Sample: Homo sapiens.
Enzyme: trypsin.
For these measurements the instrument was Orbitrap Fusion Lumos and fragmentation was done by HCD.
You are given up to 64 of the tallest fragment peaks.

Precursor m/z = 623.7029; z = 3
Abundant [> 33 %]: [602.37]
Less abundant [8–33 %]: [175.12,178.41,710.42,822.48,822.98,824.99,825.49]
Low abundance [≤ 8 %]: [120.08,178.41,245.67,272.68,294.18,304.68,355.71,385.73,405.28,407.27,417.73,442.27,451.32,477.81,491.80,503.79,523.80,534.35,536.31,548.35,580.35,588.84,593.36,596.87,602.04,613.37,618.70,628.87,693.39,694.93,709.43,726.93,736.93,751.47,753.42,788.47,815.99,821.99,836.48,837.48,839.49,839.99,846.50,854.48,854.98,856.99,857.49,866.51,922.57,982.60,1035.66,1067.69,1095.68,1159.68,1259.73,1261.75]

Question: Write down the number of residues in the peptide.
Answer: 13 residues long.

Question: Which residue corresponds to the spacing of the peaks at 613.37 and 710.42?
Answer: The residue matching the gap of 97.05 is proline (P), residue mass 97.05.

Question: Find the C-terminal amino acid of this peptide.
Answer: R, arginine.

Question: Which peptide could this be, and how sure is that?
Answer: [TMTpro]-M[Oxidation]RPELVIPPVLER
How sure: firm, 99%
Runners-up: none in contention

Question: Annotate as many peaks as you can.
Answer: 175.12: y1, 613.37: y5, 710.42: y6, 355.71: y6 2+, 922.57: y8, 1035.66: y9, 1261.75: y11, 709.43: y12 2+, 304.68: b2 2+, 417.73: b4 2+, 523.80: b6 2+, 1159.68: b7, 580.35: b7 2+, 628.87: b8 2+, 726.93: b10 2+, 693.39: y6-NH3, 982.60: b6-CH4SO, 1095.68: b7-CH4SO, 839.49: b12-NH3 2+, 602.37: prec-CH4SO 3+, 839.99: b12-NH3 2+ M+1

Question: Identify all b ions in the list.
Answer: b2, b4, b6, b7, b8 and b10.

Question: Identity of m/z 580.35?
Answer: It is b7 2+ at m/z 580.35: the first 7 residues (MRPELVI), charge 2+.

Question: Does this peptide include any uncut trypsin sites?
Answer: No, none.